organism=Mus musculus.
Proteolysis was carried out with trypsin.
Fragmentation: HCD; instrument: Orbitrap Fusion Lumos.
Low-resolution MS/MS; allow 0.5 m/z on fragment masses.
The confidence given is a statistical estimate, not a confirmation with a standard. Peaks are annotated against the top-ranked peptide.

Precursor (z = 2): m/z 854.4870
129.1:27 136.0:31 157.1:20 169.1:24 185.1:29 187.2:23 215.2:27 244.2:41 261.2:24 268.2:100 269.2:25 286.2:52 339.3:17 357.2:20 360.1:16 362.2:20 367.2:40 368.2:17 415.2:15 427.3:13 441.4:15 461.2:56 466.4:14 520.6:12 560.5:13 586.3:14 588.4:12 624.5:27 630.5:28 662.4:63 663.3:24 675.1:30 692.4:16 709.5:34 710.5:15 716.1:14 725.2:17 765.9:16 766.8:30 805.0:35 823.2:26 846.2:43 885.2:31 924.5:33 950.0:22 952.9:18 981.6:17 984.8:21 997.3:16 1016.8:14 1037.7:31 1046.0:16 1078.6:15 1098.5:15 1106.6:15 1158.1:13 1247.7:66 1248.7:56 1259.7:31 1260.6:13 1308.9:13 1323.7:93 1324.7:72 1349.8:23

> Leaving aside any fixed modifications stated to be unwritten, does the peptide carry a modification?
No modifications to list.

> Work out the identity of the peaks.
y1-H2O at 129.1, Y immonium at 136.0, a2 at 169.1, y2 at 244.2, y3-H2O at 339.3, y3 at 357.2, b3 at 360.1, y4-NH3 at 441.4, b4 at 461.2, y12++ at 624.5, y13++ at 675.1, y7-NH3 at 692.4, y7 at 709.5, y7 isotope at 710.5, y15++ at 805.0, y9 at 924.5, b9-H2O at 981.6, y10 at 1037.7, b10-H2O at 1078.6, y12 at 1247.7, y12 isotope at 1248.7

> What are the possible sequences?
VPYTPLLSQPGPTLPK, probability 0.99